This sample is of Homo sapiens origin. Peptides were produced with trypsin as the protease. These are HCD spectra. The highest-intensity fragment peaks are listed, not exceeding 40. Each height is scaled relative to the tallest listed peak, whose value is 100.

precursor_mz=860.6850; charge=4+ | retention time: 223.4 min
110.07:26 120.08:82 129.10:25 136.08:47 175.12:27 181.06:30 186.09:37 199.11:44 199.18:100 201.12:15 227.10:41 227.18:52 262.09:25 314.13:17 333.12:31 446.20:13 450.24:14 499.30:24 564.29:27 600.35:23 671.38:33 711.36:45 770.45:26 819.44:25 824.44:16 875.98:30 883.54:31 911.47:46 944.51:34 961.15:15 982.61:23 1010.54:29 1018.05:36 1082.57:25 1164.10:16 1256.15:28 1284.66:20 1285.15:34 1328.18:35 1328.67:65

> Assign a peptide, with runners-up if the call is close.
LIANM(+15.99)PESGPSYEFHLTRQEIVSLFNAFGR, probability 0.99

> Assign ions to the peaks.
ion	m/z
immonium H	110.07
immonium F	120.08
immonium Y	136.08
y1	175.12
AN internal	186.09
PE-CO internal	199.11
a2	199.18
SL internal	201.12
PE internal	227.10
b2	227.18
NM(+15.99) internal	262.09
PES internal	314.13
ANM(+15.99) internal	333.12
IANM(+15.99) internal	446.20
y4	450.24
LTRQ internal	499.30
y5	564.29
y6	711.36
y14^2+	819.44
y7	824.44
y15^2+	875.98
y8	911.47
y16^2+	944.51
y25^3+	961.15
y9	1010.54
y17^2+	1018.05
y18^2+	1082.57
y19^2+	1164.10
y21^2+	1256.15
y22^2+	1284.66
y22^2+ isotope	1285.15
y23^2+	1328.18
y23^2+ isotope	1328.67

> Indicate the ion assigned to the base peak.
That peak, m/z 199.18, is a2: the first 2 residues (LI), charge 1+, minus CO.

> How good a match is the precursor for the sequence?
We calculate m/z 860.6830, so the error is +2.3 ppm.